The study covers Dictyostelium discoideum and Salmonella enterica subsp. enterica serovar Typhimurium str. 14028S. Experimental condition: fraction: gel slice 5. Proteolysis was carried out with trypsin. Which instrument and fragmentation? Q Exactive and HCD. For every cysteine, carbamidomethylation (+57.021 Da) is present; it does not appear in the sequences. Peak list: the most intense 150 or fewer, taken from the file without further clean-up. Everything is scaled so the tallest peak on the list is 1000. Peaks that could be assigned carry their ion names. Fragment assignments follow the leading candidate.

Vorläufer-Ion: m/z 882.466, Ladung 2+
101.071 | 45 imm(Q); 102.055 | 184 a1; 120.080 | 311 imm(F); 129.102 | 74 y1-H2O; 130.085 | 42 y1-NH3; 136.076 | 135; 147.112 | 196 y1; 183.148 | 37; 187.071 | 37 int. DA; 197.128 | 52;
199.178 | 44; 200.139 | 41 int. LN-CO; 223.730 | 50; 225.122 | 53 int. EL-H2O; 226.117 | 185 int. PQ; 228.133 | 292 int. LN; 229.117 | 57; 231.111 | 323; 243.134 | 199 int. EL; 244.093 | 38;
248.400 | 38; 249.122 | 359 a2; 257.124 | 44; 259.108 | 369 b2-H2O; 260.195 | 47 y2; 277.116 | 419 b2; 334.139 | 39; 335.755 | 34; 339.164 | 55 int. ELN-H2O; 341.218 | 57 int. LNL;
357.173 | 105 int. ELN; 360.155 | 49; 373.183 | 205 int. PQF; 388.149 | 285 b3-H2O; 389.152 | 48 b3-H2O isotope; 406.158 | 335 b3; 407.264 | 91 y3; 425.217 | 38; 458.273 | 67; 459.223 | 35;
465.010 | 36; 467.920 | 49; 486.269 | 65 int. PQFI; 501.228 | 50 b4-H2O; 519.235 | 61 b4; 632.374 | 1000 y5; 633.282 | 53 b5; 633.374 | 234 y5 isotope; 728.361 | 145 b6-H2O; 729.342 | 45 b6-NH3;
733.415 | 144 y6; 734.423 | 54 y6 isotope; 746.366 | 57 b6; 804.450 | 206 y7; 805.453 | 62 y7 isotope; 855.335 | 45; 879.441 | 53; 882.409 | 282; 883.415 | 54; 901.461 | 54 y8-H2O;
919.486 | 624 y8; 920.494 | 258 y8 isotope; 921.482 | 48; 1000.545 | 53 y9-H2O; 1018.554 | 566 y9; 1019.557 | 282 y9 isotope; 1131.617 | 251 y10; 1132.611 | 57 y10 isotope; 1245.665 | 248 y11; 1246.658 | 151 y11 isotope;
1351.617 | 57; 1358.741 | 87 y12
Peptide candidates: {"EFELNLVDATPQFIK": 0.99}
Share of listed intensity explained: 84% | Taxon: Dictyostelium discoideum